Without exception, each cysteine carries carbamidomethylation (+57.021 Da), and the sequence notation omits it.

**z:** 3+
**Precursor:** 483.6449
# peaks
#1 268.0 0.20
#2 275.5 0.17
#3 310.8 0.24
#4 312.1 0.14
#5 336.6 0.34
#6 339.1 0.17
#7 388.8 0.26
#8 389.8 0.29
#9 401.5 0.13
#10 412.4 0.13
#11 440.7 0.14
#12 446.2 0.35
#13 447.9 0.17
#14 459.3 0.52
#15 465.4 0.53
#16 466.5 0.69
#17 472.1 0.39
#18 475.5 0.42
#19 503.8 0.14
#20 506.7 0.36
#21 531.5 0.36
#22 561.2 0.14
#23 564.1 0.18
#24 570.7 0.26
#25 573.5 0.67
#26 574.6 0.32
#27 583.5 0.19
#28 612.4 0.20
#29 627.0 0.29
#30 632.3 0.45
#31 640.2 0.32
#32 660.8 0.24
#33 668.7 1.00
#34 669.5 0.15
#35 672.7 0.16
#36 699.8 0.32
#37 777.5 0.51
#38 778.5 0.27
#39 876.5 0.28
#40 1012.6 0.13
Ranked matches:
  [Delta:H(2)C(2)]-LGLKPLEVNAIKK (tentative)
Neutral mass: 1447.913 Da
What each peak is:
- y7^3 or b5^2, 268.0
- y6^2, 336.6
- y7^2, 401.5
- y4, 459.3
- y9^2, 506.7
- b10^2, 531.5
- y10^2, 570.7
- y5, 573.5
- y5 isotope, 574.6
- y11^2, 627.0
- y6, 672.7
- b7, 777.5
- b7 isotope, 778.5
- b8, 876.5

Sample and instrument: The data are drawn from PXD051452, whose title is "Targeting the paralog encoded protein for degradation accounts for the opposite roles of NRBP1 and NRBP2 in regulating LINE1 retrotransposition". The sample was taken from Homo sapiens. The protease here was trypsin. Low-resolution MS/MS; allow 0.5 m/z on fragment masses.